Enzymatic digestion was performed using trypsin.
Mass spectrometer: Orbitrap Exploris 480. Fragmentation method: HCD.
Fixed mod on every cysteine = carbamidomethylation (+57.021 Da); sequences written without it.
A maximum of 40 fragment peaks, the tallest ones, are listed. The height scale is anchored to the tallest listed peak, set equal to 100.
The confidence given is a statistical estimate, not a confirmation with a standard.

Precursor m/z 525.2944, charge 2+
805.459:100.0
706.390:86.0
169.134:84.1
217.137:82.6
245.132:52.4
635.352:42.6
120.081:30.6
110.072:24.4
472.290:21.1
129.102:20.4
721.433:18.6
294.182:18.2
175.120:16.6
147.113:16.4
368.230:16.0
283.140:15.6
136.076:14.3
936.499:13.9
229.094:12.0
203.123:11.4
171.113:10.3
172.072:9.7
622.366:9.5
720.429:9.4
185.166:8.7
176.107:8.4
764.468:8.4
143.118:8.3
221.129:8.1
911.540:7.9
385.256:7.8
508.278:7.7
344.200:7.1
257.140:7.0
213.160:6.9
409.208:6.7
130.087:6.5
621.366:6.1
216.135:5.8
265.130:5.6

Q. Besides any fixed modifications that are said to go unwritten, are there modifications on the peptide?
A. No.

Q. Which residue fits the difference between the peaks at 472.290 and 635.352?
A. Observed 163.062, residue mass 163.063, matched to tyrosine (Y).

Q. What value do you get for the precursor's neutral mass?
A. Neutral mass = 2 × (m/z − 1.00728) = 1048.574 Da.

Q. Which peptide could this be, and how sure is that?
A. LMVAYSPLR 99%

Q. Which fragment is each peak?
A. 136.076 [imm(Y)]; 143.118 [int VA-CO]; 171.113 [int VA]; 175.120 [y1]; 217.137 [a2]; 245.132 [b2]; 344.200 [b3]; 368.230 [y3-NH3]; 385.256 [y3]; 472.290 [y4]; 635.352 [y5]; 706.390 [y6]; 805.459 [y7]; 936.499 [y8]
Looks chimeric with: GNGVVIVDFK [z=2] - 147.113 [y1]; 172.072 [b2]; 229.094 [b3]; 294.182 [y2]; 409.208 [y3]; 508.278 [y4]; 621.366 [y5]; 720.429 [y6]